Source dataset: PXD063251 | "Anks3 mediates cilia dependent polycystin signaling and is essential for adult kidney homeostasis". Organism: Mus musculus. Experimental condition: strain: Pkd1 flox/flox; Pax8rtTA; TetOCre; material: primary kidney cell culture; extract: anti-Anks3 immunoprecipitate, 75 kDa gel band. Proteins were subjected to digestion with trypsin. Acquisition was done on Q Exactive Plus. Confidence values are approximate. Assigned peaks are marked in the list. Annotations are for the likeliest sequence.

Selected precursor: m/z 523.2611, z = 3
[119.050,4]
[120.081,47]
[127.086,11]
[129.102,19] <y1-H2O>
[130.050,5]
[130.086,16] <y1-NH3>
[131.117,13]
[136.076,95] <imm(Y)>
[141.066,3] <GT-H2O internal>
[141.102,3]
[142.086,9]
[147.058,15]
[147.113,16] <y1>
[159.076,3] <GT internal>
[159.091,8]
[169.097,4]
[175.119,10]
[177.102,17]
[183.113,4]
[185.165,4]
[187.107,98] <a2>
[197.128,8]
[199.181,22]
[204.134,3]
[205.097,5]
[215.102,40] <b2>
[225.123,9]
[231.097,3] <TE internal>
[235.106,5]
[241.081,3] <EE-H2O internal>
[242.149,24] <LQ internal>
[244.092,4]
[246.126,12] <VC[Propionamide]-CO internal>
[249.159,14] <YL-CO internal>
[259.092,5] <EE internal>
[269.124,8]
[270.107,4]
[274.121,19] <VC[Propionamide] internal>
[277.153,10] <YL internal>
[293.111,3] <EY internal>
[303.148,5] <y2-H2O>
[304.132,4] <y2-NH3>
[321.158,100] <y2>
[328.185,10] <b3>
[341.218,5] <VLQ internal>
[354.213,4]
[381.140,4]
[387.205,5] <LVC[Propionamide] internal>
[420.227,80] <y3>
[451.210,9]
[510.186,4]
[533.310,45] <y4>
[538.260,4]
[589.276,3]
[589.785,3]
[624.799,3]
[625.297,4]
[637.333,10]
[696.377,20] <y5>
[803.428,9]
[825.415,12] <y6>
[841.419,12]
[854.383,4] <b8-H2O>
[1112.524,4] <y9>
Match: DVLQGTEEYLVC[Propionamide]K
Probability correct: 90%
Modified residues: propionamide on C12
Formula: C68H110N16O24S
Calculated monoisotopic mass: 1566.7600 Da
Precursor error: +1.0 ppm
Matched intensity: 70%
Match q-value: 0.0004
Observed mass: 1566.761 Da
Order not shown by the fragments: D1-V2, G5-E7